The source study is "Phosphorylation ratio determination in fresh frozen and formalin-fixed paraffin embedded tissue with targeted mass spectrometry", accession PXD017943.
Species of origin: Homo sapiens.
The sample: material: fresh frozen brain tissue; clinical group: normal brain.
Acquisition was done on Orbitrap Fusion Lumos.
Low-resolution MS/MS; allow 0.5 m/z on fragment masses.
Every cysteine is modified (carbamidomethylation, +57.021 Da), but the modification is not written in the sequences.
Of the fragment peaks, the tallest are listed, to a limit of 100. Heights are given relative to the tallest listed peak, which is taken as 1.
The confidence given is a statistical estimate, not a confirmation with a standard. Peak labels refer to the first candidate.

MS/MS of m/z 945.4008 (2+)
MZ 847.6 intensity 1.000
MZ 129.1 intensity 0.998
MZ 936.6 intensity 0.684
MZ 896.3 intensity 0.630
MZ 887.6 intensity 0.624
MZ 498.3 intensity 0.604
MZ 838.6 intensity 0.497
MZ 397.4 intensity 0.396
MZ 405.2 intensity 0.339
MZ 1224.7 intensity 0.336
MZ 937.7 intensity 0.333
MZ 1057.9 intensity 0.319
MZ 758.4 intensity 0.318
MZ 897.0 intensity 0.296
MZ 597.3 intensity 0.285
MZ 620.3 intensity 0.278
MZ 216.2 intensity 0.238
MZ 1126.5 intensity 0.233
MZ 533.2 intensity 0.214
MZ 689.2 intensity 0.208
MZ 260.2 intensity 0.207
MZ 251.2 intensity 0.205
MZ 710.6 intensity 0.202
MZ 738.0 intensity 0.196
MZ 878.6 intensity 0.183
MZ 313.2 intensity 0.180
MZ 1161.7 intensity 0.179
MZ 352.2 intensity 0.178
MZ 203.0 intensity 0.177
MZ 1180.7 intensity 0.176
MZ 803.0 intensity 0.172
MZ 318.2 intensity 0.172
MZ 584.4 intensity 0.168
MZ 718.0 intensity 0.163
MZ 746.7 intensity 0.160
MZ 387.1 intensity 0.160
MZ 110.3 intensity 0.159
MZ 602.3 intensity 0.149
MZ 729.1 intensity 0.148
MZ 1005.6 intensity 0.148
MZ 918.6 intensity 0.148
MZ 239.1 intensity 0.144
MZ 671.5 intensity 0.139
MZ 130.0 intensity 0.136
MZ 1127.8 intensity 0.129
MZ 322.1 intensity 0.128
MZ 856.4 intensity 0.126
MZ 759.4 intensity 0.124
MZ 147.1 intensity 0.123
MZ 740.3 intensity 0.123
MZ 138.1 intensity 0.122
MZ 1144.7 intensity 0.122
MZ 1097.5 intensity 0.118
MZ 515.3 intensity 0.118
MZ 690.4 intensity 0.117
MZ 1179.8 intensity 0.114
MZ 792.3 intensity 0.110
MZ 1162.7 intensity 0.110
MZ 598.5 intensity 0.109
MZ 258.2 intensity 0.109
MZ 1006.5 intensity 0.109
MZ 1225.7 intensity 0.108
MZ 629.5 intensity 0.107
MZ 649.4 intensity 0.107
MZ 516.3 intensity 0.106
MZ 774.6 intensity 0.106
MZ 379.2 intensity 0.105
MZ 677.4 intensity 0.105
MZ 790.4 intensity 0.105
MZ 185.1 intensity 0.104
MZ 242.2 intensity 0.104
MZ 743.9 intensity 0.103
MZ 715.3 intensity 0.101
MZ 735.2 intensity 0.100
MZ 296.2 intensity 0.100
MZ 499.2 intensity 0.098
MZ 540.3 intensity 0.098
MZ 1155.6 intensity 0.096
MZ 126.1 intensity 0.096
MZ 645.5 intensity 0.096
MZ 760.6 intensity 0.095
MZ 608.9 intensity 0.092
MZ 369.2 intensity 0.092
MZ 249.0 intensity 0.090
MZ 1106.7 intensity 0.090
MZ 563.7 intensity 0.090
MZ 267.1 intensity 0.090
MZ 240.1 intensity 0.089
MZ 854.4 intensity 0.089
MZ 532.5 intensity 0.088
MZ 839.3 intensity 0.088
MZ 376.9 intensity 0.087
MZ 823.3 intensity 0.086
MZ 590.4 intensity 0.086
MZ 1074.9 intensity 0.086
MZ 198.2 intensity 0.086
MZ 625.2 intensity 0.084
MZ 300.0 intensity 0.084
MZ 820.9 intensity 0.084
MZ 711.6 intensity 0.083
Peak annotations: 129.1 (y(1)-H2O+), 896.3 (precursor-H3PO4++), 498.3 (y(4)+), 397.4 (y(3)+), 405.2 (b(4)+), 597.3 (y(5)+), 620.3 (b(6)+), 533.2 (b(5)+), 689.2 (b(7)-H3PO4+), 260.2 (y(2)+), 710.6 (y(6)+), 203.0 (b(2)+), 318.2 (b(3)+), 387.1 (b(4)-H2O+), 110.3 (imm(H)), 602.3 (b(6)-H2O+), 1005.6 (y(9)-H3PO4+), 856.4 (b(8)-H3PO4+), 147.1 (y(1)+), 515.3 (b(5)-H2O+), 690.4 (b(7)-H3PO4+ isotope), 598.5 (y(5)+ isotope), 1006.5 (y(9)-H3PO4+ isotope), 185.1 (b(2)-H2O+), 242.2 (y(2)-H2O+), 499.2 (y(4)+ isotope), 300.0 (b(3)-H2O+), 711.6 (y(6)+ isotope)
Hits: {"SDDSKSS(ph)S(ph)PELVTHLK": "fairly high, 85%", "SDDSKS(ph)SS(ph)PELVTHLK": "very low, 10%"}
Localization is not certain.
Mods: phosphorylation on S7 and phosphorylation on S8
Molecular formula: C72H122N20O35P2
Error: +0.7 ppm
Cleavages seen: 11 of 15
Protein: Rho GTPase-activating protein 1 (ARHGAP1, Q07960)
Location: 44-59